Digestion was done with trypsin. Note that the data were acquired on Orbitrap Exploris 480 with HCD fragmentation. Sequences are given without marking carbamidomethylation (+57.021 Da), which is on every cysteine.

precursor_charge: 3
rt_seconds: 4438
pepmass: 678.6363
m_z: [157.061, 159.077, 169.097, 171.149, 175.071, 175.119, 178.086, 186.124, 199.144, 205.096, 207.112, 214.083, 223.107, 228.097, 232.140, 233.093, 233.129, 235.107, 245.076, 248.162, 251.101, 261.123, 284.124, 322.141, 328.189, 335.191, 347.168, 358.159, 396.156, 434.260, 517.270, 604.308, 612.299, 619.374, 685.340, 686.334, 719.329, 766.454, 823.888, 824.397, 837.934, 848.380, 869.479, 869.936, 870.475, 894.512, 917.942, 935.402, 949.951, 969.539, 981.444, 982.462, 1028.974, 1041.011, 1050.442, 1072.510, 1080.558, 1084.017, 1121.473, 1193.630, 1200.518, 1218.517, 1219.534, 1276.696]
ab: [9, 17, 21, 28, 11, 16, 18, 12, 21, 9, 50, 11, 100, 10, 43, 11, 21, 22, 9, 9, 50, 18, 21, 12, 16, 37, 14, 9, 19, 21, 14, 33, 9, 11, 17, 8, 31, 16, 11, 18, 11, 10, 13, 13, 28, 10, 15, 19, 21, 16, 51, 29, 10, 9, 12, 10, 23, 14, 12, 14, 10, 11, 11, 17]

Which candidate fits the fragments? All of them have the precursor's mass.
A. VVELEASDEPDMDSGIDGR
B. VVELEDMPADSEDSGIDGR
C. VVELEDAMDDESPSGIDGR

B, which is VVELEDMPADSEDSGIDGR.

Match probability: 99%
What each peak is: 171.149 (a2+), 175.119 (y1+), 199.144 (b2+), 232.140 (y2+), 284.124 (int(PAD)), 328.189 (b3+), 347.168 (y3+), 358.159 (int(LED)), 517.270 (y5+), 604.308 (y6+), 685.340 (b6+), 719.329 (y7+), 848.380 (y8+), 935.402 (y9+), 1050.442 (y10+), 1121.473 (y11+), 1200.518 (y12-H2O+), 1218.517 (y12+)